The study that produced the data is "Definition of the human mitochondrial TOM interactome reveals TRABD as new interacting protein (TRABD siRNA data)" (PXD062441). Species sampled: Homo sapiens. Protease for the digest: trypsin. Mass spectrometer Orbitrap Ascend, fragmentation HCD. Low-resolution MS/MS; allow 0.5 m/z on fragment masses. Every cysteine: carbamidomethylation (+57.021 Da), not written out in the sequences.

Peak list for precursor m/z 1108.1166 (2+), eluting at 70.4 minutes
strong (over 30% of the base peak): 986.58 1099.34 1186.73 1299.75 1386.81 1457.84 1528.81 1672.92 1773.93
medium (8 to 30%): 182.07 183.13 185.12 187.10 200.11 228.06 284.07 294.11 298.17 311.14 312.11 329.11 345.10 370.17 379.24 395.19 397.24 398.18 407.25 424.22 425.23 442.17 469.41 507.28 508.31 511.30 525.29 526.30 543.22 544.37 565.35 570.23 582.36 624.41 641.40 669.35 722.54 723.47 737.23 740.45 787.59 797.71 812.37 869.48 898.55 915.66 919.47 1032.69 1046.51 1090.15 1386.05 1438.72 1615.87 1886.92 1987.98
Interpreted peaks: 185.12: y1 +R(+10); 284.07: y2 +V; 398.18: y3 +N; 511.30: y4 +I; 624.41: y5 +L; 787.59: y6 +Y; 915.66: y7 +Q; 986.58: y8 +A; 1186.73: y10 +SL; 1299.75: y11 +I; 1386.81: y12 +S; 1457.84: y13 +A; 1528.81: y14 +A; 1615.87: y15 +S; 1672.92: y16 +G; 1773.93: y17 +T; 1886.92: y18 +I; 1987.98: y19 +T; 228.06: b2 +QV; 329.11: b3 +T; 442.17: b4 +I; 543.22: b5 +T; 641.40: y11-H2O²⁺; 311.14: b3-H2O; 424.22: b4-H2O; 525.29: b5-H2O; 526.30: b5-NH3; 582.36: b6-H2O; 669.35: b7-H2O; 740.45: b8-H2O; 812.37: b9-NH3; 200.11: a2; 898.55: y7-NH3 or b10-H2O; 1099.34: p-H2O²⁺
Proposed peptide: QVTITGSAASISLAQYLINVR(+10)
Assignment confidence: 0.99
Modifications: a heavy SILAC label on R21 | Elemental formula: C91[13C]6H165N23[15N]4O31 | Theoretical neutral mass: 2214.2248 Da | Error: -2.8 ppm | Protein match: Poly(rC)-binding protein 2 (PCBP2, Q15366) | Organism: Homo sapiens | Precursor neutral mass: 2214.219 Da